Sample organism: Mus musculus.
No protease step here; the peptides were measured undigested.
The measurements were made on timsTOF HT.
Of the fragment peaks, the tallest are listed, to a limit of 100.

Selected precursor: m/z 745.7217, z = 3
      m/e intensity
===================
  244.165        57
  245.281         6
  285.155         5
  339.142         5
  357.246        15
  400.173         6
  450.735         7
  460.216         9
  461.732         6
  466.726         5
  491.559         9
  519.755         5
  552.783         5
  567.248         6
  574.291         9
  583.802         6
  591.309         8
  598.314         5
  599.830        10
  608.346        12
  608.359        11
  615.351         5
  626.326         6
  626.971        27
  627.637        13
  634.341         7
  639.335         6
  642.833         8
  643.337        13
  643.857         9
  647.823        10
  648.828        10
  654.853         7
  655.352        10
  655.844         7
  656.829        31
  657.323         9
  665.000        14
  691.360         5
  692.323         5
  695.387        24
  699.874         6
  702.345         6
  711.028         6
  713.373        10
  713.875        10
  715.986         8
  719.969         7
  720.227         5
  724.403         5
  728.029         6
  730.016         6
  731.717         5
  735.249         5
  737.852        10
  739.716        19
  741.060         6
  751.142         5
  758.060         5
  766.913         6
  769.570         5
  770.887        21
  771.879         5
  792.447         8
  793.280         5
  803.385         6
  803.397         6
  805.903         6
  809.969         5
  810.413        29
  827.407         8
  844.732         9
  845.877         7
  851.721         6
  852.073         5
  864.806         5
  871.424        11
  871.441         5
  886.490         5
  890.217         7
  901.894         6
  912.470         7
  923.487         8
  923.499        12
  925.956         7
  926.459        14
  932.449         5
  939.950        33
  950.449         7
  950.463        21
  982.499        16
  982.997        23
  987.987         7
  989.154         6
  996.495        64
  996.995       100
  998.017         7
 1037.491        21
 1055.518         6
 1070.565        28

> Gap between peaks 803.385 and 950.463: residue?
Spacing 147.078 -> phenylalanine (F), residue mass 147.068.

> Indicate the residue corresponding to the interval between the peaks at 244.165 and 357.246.
The spacing of 113.081 matches leucine or isoleucine (L/I), whose residue mass is 113.084.

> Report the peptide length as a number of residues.
20 residues long.

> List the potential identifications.
1. STRDLETFSKFLDSGGHLPK: confident, 99%

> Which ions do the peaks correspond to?
y(2) +PK 244.17 | y(3) +L 357.25 | y(6) +GGH 608.35 | y(7) +S 695.39 | y(8) +D 810.41 | y(9) +L 923.50 | y(10) +F 1070.57 | y(11) 2+ +K 599.83 | y(12) 2+ +S 643.34 | b(4) 460.22 | b(6) +LE 702.35 | b(7) +T 803.39 | b(8) +F 950.46 | b(9) +S 1037.49 | b(11) 2+ +KF 656.83 | b(12) 2+ +L 713.37 | b(13) 2+ +D 770.89 | b(16) 2+ +SGG 871.42 | b(17) 2+ +H 939.95 | b(18) 2+ +L 996.50 | y(11)-NH3 2+ 591.31 | y(12)-H2O 2+ 634.34 | b(8)-H2O 932.45 | b(8)-H2O 2+ 466.73 | b(10)-H2O 2+ 574.29 | b(11)-H2O 2+ 647.82 | b(14)-NH3 2+ 805.90 | b(18)-NH3 2+ 987.99 | precursor-H2O 3+ 739.72 | internal SGGH 339.14 | b(12) 2+ iso1 713.88 | b(18) 2+ iso1 997.00